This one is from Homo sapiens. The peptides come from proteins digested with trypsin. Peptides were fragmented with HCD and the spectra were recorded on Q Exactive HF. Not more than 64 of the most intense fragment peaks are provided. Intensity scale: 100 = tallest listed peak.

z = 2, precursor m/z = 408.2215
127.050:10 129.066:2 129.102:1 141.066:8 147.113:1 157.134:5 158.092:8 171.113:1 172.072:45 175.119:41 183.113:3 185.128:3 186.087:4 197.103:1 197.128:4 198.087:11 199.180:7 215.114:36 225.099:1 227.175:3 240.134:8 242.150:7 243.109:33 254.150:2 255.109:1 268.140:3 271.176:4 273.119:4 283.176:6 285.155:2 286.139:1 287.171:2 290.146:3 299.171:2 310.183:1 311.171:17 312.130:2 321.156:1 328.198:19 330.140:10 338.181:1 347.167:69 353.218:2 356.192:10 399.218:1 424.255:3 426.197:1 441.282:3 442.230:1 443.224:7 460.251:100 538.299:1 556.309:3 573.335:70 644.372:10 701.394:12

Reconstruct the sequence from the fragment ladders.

Neutral precursor mass: 814.428 Da, from m/z 408.2215 at charge 2+.

Reading from the C-terminal end, the y series starts at water plus a proton (19.018):
y1 175.119: +156.101 = R
y2 290.146: +115.027 = D
y3 347.167: +57.021 = G
y4 460.251: +113.084 = L/I
y5 573.335: +113.084 = L/I
y6 644.372: +71.037 = A
y7 701.394: +57.022 = G
Final y -> MH+: 114.04 = a mass that would fit N, or G + G

b series from the N-terminal end, starting value H+ (1.007):
b(n) 172.072: +171.065 = possibly G + N (order not shown)
b(n) 243.109: +71.037 = A
b(n) 356.192: +113.083 = L/I

Result: <gap 114.04>GALLGDR, incomplete where a mass is shown. Each L may be isoleucine.

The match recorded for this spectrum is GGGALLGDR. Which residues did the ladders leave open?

Gap 114.04 -> GG (114.043)
The whole peptide comes to 814.430 Da, against 814.428 measured.

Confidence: confident, 99%
Interpreted peaks:
* 129.066 = internal GA
* 157.134 = internal AL-CO
* 158.092 = y1-NH3
* 171.113 = internal LG
* 172.072 = b3
* 175.119 = y1
* 185.128 = internal AL
* 186.087 = internal GGA
* 199.180 = internal LL-CO
* 215.114 = a4
* 225.099 = b4-H2O
* 227.175 = internal LL
* 242.150 = internal GAL
* 243.109 = b4
* 273.119 = y2-NH3
* 286.139 = internal LGD
* 287.171 = y5 2+
* 290.146 = y2
* 299.171 = internal GGAL
* 328.198 = a5
* 330.140 = y3-NH3
* 338.181 = b5-H2O
* 347.167 = y3
* 356.192 = b5
* 399.218 = precursor-H2O 2+
* 443.224 = y4-NH3
* 460.251 = y4
* 556.309 = y5-NH3
* 573.335 = y5
* 644.372 = y6
* 701.394 = y7